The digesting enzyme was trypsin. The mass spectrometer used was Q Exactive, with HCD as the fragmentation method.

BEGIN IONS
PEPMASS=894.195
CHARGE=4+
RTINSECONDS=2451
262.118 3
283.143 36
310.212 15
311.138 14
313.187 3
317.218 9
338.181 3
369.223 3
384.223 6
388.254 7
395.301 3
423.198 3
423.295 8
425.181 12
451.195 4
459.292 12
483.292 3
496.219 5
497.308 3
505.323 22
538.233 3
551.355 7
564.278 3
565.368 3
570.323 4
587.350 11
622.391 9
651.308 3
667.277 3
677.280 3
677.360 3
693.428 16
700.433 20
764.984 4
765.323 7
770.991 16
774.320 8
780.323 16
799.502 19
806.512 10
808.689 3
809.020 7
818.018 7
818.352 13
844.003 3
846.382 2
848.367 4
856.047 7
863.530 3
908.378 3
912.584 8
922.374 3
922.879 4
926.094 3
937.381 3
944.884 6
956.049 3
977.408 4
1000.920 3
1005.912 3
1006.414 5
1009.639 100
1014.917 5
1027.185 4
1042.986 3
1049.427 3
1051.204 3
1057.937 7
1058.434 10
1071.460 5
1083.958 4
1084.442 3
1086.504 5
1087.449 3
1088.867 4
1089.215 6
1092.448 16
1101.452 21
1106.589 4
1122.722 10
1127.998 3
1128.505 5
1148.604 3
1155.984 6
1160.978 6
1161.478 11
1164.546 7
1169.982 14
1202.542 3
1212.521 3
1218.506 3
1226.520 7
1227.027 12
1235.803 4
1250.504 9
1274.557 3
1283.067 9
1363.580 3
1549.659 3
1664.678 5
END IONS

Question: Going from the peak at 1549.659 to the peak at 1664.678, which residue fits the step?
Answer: The two peaks differ by 115.019; this matches aspartate (D), residue mass 115.027.

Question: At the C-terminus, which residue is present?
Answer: The residue is lysine (K).

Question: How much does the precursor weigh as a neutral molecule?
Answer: First m/z − 1.00728, then × 4: 3572.751 Da.

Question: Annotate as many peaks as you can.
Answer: y(3) +LGK (317.218) | y(4) +A (388.254) | y(5) +A (459.292) | y(6) +Q (587.350) | y(7) +I (700.433) | y(8) +V (799.502) | y(9) +L (912.584) | y(10) +P (1009.639) | y(10)++ (505.323) | y(11) +I (1122.722) | y(12) +L (1235.803) | b(2) +YF (311.138) | b(3) +N (425.181) | b(4) +A (496.219) | b(8) (848.367) | b(9) +E (977.408) | b(12) +SGE (1250.504) | b(13) +I (1363.580) | b(15) +GE (1549.659) | b(16) +D (1664.678) | b(18)++ +HS (944.884) | b(20)++ +PE (1057.937) | b(21)++ +S (1101.452) | b(22)++ +H (1169.982) | b(22)+++ (780.323) | b(23)++ +L (1226.520) | b(23)+++ (818.018) | b(24)++ +I (1283.067) | y(6)-NH3 (570.323) | b(20)-NH3++ (1049.427) | b(21)-H2O++ (1092.448) | b(22)-H2O++ (1160.978) | b(22)-NH3++ (1161.478) | b(24)-NH3++ (1274.557) | a(2) (283.143) | int FN (262.118) | int PLV (310.212) | int IQA (313.187) | int SHL (338.181) | int IQAA (384.223) | int IPLV (423.295) | int HSPE (451.195) | int PLVIQ (551.355) | int PESHL (564.278) | int PLVIQA (622.391) | int PESHLI (677.360) | b(23)+++ isotope (818.352) | b(20)++ isotope (1058.434) | b(23)++ isotope (1227.027)

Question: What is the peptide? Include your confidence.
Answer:
  YFNASGAHESGEIGEDHSPESHLIPLVIQAALGK | confident

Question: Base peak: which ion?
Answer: It is y(10) at m/z 1009.639: the last 10 residues (PLVIQAALGK), charge 1+.

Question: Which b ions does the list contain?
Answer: b2, b3, b4, b8, b9, b12, b13, b15, b16, b18, b20, b21, b22, b23 and b24.

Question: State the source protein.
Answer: UDP-glucose 4-epimerase (Cthe_0186, A3DBU8, Acetivibrio thermocellus), residues 192 to 225.

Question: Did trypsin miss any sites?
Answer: None present.